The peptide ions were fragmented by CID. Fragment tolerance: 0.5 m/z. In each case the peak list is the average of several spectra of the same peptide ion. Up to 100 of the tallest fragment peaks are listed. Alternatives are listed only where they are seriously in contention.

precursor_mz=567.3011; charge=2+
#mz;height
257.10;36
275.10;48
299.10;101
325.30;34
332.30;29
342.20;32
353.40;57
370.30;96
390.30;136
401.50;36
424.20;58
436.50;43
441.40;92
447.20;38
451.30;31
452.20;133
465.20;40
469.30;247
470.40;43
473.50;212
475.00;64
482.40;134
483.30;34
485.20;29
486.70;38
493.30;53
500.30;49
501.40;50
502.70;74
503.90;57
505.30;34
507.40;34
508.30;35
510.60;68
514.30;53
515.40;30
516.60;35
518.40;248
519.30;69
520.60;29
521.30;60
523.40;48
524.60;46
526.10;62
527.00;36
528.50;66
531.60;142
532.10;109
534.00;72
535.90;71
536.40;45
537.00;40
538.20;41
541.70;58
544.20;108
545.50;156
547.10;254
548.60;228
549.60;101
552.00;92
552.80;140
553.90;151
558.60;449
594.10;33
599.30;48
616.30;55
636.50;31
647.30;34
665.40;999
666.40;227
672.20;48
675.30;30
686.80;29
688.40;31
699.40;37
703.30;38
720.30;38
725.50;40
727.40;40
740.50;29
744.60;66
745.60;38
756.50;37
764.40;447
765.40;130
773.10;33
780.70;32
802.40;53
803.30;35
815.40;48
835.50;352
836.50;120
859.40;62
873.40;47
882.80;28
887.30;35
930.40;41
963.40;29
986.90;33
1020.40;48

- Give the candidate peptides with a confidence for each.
  LGQAVFQDAGK
Match probability: 0.99
Not ruled out: none found

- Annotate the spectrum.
  299.10 = b3, 370.30 = b4, 390.30 = y4, 451.30 = b5-H2O, 469.30 = b5, 470.40 = b5 isotope, 473.50 = y9-H2O 2+, 482.40 = y9 2+, 500.30 = y5-H2O, 518.40 = y5, 519.30 = y5 isotope, 558.60 = precursor-H2O 2+, 665.40 = y6, 666.40 = y6 isotope, 727.40 = b7-NH3, 764.40 = y7, 765.40 = y7 isotope, 835.50 = y8, 836.50 = y8 isotope, 859.40 = b8

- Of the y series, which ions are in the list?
  y4, y5, y6, y7, y8 and y9.

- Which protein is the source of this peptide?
  Uncharacterized protein C14G10.01 (SPCC14G10.01, O74414), residues 70 to 80.